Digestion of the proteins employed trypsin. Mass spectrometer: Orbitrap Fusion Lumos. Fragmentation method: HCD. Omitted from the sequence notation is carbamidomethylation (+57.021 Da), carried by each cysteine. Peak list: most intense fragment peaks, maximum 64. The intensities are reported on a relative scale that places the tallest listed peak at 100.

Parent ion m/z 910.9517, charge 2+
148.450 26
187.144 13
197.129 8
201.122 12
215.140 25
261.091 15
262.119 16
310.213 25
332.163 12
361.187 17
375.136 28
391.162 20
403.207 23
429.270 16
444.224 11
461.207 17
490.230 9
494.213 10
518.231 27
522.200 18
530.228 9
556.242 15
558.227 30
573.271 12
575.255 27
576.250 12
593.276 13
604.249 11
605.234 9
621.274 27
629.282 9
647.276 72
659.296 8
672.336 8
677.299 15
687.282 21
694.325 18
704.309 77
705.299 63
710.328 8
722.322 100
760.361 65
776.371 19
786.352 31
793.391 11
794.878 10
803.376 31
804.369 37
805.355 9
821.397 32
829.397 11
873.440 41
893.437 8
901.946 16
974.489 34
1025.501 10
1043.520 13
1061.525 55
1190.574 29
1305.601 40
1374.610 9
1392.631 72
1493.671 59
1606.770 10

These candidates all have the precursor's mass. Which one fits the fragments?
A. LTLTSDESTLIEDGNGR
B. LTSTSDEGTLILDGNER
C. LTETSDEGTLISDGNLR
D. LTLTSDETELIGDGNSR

(A)

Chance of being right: 0.99
Assigned peaks: 187.144 a2 | 197.129 b2-H2O | 215.140 b2 | 310.213 b3-H2O | 403.207 y4 | 429.270 b4 | 518.231 y5 | 647.276 y6 | 760.361 b7 | 794.878 y15-H2O 2+ | 829.397 b8-H2O | 873.440 y8 | 901.946 prec-H2O 2+ | 974.489 y9 | 1043.520 b10-H2O | 1061.525 b10 | 1190.574 y11 | 1305.601 y12 | 1374.610 y13-H2O | 1392.631 y13 | 1493.671 y14 | 1606.770 y15